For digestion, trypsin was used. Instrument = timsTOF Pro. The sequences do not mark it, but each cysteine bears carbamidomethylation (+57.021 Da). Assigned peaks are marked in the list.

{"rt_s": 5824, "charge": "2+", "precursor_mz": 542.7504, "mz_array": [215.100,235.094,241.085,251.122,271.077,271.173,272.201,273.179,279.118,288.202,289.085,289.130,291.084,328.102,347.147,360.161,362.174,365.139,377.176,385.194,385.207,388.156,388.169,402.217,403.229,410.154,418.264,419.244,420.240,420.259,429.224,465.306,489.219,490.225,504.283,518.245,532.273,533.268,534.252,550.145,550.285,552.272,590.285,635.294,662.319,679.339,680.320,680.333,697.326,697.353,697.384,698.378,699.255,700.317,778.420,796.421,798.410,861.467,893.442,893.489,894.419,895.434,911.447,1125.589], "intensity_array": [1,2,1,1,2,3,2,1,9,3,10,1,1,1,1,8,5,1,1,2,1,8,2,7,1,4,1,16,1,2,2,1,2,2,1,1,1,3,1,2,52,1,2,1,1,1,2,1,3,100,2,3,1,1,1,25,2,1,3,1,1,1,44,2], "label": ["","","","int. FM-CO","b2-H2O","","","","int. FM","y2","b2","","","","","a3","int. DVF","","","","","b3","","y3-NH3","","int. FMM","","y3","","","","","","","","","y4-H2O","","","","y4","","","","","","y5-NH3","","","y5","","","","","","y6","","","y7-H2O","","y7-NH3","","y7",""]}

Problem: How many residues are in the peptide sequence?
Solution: The peptide is 8 residues long.

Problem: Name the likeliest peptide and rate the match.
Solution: {"(ac)-MDVFMMIR": "99%"}

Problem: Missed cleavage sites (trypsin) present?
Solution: None.

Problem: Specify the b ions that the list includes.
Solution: b2 and b3.